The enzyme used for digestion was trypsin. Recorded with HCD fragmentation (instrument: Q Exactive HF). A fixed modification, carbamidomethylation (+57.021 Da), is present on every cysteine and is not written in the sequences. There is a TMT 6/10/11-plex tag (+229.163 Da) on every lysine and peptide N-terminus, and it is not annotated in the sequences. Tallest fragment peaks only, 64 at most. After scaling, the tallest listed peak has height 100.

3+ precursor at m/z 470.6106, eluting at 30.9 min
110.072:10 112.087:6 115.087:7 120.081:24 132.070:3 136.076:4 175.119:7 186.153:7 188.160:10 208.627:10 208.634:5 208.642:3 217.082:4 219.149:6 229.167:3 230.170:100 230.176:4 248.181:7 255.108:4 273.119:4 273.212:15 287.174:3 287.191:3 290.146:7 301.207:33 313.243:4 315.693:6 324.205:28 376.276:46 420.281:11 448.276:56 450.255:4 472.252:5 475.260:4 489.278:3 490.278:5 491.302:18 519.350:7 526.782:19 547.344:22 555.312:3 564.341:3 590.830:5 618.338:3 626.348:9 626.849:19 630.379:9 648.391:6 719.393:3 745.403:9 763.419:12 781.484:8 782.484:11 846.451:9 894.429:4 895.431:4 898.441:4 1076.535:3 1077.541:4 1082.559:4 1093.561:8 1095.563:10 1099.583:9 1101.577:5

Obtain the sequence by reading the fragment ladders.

Taking the precursor at m/z 470.6106 with its charge of 3+, we get a neutral mass of 1408.810 Da.

b-ion ladder, read starting at the N-terminus, from a single proton (1.007):
b1 301.207: +300.200 = A with the terminal +229.16
b2 448.276: +147.069 = F
b3 547.344: +99.068 = V
b4 648.391: +101.047 = T
b5 763.419: +115.028 = D
Final b -> MH+ less water: 628.39 = an unassigned stretch

These steps get as far as AFVTD[628.39], leaving the gaps open.

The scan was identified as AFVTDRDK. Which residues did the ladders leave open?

628.39: RDK(+229.16), 628.386 by calculation
Peptide mass: 1408.808 Da (calculated).

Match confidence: secure, 99%
Assigned peaks:
- R-NH3 immonium, 112.09
- F immonium, 120.08
- int(TD), 217.08
- cleaved tag, 230.17
- a(1)+, 273.21
- b(1)+, 301.21
- y(3)-NH3++, 315.69
- y(3)++, 324.21
- y(1)+, 376.28
- a(2)+, 420.28
- b(2)+, 448.28
- int(VTDR), 472.25
- y(2)+, 491.30
- a(3)+, 519.35
- b(3)+, 547.34
- y(7)++, 555.31
- b(4)-H2O+, 630.38
- b(4)+, 648.39
- b(5)-H2O+, 745.40
- b(5)+, 763.42
- y(5)-NH3+, 846.45